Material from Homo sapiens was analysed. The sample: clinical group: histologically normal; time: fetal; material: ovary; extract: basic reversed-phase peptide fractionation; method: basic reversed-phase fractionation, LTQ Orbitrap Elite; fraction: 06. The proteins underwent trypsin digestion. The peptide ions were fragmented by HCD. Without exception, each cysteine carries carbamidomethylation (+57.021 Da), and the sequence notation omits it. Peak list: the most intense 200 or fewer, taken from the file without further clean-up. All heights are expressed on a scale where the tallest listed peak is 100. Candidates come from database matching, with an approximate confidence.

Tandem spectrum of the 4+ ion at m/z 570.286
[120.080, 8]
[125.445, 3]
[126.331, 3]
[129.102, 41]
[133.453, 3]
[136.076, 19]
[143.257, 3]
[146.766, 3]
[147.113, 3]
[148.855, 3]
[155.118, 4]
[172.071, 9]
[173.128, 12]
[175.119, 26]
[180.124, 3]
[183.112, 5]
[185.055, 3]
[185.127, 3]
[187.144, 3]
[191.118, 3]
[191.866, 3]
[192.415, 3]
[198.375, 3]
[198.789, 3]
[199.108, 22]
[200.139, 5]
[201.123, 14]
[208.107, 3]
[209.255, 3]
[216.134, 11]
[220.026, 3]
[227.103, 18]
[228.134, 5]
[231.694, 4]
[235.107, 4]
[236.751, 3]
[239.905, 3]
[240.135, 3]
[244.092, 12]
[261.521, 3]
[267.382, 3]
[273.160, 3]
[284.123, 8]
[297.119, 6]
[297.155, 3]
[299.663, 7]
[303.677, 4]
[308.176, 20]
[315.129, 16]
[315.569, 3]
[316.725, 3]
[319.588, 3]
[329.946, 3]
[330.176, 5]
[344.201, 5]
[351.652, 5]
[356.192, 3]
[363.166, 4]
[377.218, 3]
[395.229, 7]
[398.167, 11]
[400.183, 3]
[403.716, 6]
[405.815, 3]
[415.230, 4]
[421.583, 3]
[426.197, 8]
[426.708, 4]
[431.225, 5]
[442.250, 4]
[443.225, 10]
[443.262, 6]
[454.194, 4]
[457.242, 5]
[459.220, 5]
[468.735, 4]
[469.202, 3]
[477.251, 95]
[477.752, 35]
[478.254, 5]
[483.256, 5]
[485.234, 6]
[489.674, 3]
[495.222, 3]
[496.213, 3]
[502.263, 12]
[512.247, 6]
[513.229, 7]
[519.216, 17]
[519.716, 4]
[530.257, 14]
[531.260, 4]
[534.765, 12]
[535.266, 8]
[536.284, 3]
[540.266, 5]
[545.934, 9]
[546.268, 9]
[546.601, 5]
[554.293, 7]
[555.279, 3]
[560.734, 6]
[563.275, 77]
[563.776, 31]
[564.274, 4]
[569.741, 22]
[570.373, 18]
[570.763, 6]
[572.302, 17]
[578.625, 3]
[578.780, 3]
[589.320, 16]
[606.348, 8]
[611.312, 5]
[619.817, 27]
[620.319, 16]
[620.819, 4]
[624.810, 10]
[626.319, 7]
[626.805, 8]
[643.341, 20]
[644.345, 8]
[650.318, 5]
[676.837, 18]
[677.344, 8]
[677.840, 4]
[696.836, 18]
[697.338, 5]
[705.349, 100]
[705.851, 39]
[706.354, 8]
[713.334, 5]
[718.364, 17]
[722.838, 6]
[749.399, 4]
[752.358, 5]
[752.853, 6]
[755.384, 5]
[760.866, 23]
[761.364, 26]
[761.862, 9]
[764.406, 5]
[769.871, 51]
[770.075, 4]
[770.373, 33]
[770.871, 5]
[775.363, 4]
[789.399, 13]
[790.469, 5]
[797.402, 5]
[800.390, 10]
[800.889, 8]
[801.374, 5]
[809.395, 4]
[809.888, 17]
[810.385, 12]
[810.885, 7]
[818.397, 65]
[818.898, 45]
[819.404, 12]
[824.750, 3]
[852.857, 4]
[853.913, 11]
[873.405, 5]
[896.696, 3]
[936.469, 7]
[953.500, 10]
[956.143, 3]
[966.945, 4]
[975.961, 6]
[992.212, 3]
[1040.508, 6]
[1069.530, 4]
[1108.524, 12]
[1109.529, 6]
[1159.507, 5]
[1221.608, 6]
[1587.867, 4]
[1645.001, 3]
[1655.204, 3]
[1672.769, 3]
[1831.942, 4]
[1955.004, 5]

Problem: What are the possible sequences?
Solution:
#1 LSKNEAPEGNLGDFAEFQRR (prob. 99%)

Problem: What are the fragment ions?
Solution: [(175.119, "y1 +R"), (606.348, "y4 +FQR"), (303.677, "y4++"), (403.716, "y6++ +AE"), (953.500, "y7 +F"), (477.251, "y7++"), (534.765, "y8++ +D"), (563.275, "y9++ +G"), (619.817, "y10++ +L"), (676.837, "y11++ +N"), (705.349, "y12++ +G"), (769.871, "y13++ +E"), (818.397, "y14++ +P"), (545.934, "y14+++"), (853.913, "y15++ +A"), (201.123, "b2 +LS"), (443.262, "b4 +KN"), (572.302, "b5 +E"), (643.341, "b6 +A"), (1040.508, "b10"), (1672.769, "b16"), (442.250, "y3-NH3"), (589.320, "y4-NH3"), (718.364, "y5-NH3"), (789.399, "y6-NH3"), (936.469, "y7-NH3"), (468.735, "y7-NH3++"), (1108.524, "y9-NH3"), (1221.608, "y10-NH3"), (696.836, "y12-NH3++"), (760.866, "y13-H2O++"), (761.364, "y13-NH3++"), (809.395, "y14-H2O++"), (809.888, "y14-NH3++"), (966.945, "y17-NH3++"), (183.112, "b2-H2O"), (554.293, "b5-H2O"), (555.279, "b5-NH3"), (626.319, "b6-NH3"), (426.708, "b8-NH3++"), (173.128, "a2"), (172.071, "internal-GN"), (199.108, "internal-PE-CO"), (200.139, "internal-NL-CO"), (216.134, "internal-SK"), (227.103, "internal-PE"), (228.134, "internal-NL"), (244.092, "internal-NE"), (284.123, "internal-PEG"), (297.119, "internal-NEA-H2O"), (315.129, "internal-NEA"), (330.176, "internal-SKN"), (398.167, "internal-PEGN"), (400.183, "internal-NLGD"), (443.225, "internal-KNEA"), (459.220, "internal-SKNE"), (495.222, "internal-FAEF"), (120.080, "immonium F"), (477.752, "y7++ isotope"), (478.254, "y7++ 2nd isotope"), (535.266, "y8++ isotope"), (546.268, "y14+++ isotope"), (546.601, "y14+++ 2nd isotope"), (563.776, "y9++ isotope"), (564.274, "y9++ 2nd isotope"), (620.319, "y10++ isotope"), (620.819, "y10++ 2nd isotope"), (644.345, "b6 isotope"), (677.344, "y11++ isotope"), (677.840, "y11++ 2nd isotope"), (697.338, "y12-NH3++ isotope"), (705.851, "y12++ isotope"), (706.354, "y12++ 2nd isotope"), (761.862, "y13-NH3++ isotope"), (770.373, "y13++ isotope"), (770.871, "y13++ 2nd isotope"), (810.385, "y14-NH3++ isotope"), (810.885, "y14-NH3++ 2nd isotope"), (818.898, "y14++ isotope"), (819.404, "y14++ 2nd isotope"), (1109.529, "y9-NH3 isotope")]

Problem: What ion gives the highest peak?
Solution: Peak m/z 705.349 -> y12++: the last 12 residues (GNLGDFAEFQRR), charge 2+.

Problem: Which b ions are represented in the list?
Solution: b2, b4, b5, b6, b10 and b16.